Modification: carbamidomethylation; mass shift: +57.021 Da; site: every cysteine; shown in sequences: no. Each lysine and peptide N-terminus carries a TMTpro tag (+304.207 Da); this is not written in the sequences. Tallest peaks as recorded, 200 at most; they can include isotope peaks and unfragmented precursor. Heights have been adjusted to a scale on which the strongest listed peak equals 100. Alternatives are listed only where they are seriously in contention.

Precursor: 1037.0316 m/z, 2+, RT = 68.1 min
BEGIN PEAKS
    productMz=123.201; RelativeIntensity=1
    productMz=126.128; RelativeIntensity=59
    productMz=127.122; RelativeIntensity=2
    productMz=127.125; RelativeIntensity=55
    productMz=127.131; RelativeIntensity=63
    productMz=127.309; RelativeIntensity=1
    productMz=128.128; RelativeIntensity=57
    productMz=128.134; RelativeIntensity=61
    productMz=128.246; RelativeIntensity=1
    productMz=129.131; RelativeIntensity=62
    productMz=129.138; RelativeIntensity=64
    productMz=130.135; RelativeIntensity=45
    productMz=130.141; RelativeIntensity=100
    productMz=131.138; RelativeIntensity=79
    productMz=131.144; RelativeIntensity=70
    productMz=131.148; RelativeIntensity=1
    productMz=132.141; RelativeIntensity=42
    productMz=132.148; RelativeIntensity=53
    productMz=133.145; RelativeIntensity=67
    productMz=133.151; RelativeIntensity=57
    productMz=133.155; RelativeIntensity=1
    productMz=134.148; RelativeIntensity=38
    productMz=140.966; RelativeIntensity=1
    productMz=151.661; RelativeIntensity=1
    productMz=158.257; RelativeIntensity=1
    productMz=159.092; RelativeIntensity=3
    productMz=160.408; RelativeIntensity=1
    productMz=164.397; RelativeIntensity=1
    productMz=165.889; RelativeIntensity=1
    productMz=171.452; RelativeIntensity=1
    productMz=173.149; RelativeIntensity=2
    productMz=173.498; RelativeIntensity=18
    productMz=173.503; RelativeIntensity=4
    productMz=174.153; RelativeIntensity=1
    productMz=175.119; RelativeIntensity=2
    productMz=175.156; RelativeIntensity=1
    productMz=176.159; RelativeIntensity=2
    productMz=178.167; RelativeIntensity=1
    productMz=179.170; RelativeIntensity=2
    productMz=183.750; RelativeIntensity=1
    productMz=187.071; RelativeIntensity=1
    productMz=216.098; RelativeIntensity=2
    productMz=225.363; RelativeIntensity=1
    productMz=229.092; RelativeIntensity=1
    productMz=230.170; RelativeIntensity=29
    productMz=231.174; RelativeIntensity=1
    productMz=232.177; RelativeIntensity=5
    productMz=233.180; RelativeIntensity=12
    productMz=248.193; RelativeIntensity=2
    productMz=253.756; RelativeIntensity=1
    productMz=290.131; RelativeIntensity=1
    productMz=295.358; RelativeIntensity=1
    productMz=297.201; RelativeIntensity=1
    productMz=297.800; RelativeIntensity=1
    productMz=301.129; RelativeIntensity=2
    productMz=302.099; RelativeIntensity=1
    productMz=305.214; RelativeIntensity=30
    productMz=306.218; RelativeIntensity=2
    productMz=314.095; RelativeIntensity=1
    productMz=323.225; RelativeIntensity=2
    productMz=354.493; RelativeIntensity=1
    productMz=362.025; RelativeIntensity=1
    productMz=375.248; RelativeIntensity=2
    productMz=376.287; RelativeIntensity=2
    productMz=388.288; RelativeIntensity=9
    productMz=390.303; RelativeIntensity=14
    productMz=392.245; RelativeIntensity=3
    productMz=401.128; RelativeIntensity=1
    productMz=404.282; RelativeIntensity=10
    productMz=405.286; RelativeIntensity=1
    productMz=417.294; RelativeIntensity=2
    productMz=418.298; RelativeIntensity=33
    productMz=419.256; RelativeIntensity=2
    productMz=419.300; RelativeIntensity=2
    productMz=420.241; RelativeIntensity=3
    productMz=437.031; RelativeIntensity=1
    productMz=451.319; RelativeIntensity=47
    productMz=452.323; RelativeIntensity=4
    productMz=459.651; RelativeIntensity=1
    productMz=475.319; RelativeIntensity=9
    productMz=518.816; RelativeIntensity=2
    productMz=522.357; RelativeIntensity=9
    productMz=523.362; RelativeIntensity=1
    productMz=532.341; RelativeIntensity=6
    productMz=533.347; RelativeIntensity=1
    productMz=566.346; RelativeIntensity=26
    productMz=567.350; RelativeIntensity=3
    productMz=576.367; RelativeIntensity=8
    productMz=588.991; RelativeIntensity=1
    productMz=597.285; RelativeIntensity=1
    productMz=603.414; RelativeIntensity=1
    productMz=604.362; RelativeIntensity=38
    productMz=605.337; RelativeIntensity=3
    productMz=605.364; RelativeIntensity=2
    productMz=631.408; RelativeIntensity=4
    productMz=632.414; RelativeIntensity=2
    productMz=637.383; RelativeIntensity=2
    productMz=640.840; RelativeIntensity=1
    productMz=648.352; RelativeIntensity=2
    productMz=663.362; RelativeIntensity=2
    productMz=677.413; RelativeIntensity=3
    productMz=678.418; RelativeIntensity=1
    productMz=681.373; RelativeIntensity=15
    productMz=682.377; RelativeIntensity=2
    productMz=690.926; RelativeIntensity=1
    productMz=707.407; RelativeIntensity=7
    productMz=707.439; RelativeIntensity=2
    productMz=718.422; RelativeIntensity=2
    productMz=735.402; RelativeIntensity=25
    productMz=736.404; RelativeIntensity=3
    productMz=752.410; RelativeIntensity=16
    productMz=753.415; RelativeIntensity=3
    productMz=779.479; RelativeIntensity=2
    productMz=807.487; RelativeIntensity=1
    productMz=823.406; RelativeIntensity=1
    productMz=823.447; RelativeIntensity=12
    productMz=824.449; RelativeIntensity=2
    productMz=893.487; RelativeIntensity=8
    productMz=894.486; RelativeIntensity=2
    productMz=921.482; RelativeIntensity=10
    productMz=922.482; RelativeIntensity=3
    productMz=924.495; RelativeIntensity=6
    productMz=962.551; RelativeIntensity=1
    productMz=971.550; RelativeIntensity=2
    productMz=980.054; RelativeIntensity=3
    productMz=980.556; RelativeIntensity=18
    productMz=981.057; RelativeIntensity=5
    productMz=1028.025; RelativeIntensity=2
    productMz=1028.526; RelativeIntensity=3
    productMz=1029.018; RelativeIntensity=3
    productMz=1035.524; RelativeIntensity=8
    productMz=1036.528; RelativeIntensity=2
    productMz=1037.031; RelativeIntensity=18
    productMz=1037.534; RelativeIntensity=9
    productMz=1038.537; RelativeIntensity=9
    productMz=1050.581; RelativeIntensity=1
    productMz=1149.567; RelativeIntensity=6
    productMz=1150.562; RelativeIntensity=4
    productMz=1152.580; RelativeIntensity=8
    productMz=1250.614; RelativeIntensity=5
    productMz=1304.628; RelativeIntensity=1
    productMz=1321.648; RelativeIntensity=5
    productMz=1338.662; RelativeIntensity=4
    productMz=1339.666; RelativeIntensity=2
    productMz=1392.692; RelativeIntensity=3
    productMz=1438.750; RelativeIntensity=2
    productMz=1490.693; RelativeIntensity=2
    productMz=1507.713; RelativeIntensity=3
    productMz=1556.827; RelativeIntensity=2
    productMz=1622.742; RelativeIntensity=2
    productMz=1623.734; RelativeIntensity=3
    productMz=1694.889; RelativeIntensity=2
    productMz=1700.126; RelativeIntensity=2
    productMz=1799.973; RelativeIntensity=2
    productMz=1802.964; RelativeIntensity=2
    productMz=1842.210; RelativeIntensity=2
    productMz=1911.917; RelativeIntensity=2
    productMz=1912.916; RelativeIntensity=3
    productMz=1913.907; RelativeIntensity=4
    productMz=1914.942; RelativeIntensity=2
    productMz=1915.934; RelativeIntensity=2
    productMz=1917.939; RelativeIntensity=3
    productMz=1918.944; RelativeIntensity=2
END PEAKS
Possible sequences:
#1 LGEMWNNTAADDK (prob. 99%)
Mods: only the fixed ones; Error: -0.4 ppm; Matched intensity: 83%; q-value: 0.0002; Observed mass: 2072.049 Da; Order taken from the database: none
Peak annotations:
130.141  tag reporter
131.138  tag reporter
131.144  tag reporter
133.145  tag reporter
129.138  tag reporter
127.131  tag reporter
129.131  tag reporter
128.134  tag reporter
126.128  tag reporter
128.128  tag reporter
133.151  tag reporter
127.125  tag reporter
132.148  tag reporter
451.319  y1
130.135  tag reporter
132.141  tag reporter
134.148  tag reporter
604.362  b3
418.298  b1
305.214  whole tag
566.346  y2
735.402  b4
1037.031  prec 2+
752.410  y4
681.373  y3
390.303  a1
823.447  y5
921.482  b5
475.319  b2
1037.534  prec 2+ 13C
576.367  a3
893.487  a5
1152.580  y8
707.407  a4
924.495  y6
1149.567  b7
1250.614  b8
1321.648  b9
452.323  y1 13C
1338.662  y9
1150.562  b7 13C
1028.526  prec-H2O 2+ 13C
922.482  b5 13C
159.092  immonium W
736.404  b4 13C
1507.713  b11
567.350  y2 13C
753.415  y4 13C
1623.734  b12 13C
1392.692  b10
605.364  b3 13C
1028.025  prec-H2O 2+
301.129  internal WN
419.300  b1 13C
1622.742  b12
127.122  tag reporter
216.098  internal NT
306.218  whole tag 13C
1339.666  y9 13C
824.449  y5 13C
663.362  y3-H2O
894.486  a5 13C
682.377  y3 13C
1490.693  b11-NH3
187.071  internal GE
1304.628  b9-NH3
302.099  internal ADD
229.092  internal NN
131.148  tag reporter
133.155  tag reporter

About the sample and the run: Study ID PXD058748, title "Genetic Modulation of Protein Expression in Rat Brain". This one is from Rattus norvegicus. Conditions of this sample: material: whole brain. The digesting enzyme was trypsin. How were the spectra acquired? On Orbitrap Fusion, using HCD.